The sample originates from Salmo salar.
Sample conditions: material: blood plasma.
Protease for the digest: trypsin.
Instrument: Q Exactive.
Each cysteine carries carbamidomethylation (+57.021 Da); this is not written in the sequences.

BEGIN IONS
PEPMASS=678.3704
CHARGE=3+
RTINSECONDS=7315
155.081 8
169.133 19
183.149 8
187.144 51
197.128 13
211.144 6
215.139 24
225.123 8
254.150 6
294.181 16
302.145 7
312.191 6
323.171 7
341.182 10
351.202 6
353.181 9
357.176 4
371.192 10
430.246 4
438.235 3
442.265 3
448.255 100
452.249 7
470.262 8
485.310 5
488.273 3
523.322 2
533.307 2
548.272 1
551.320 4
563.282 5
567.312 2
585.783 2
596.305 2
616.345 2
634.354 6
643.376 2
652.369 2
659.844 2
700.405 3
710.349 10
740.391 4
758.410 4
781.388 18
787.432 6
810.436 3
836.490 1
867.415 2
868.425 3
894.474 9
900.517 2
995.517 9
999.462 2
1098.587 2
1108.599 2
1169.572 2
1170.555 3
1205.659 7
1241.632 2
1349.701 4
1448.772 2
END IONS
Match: TISSVPVGSPLTLAFDPGFK (confidence 0.99)
Mods: none | Calculated mass: 2032.0881 Da | Cleavages seen: 14 of 19 | Species: Salmo salar | Neutral mass: 2032.089 Da
Assignments: {"155.081": "internal PG", "183.149": "internal PL-28", "187.144": "a2", "197.128": "b2-18", "211.144": "internal PL", "215.139": "b2", "254.150": "internal PVG", "294.181": "y2", "312.191": "internal PLT", "341.182": "internal PVGS", "351.202": "y3", "371.192": "b4-18", "430.246": "y4-18", "438.235": "internal PVGSP", "448.255": "y4", "470.262": "b5-18", "488.273": "b5", "551.320": "internal PVGSPL", "563.282": "y5", "567.312": "b6-18", "710.349": "y6", "781.388": "y7", "810.436": "b9-18", "894.474": "y8", "995.517": "y9", "1108.599": "y10", "1205.659": "y11", "1349.701": "y13", "1448.772": "y14"}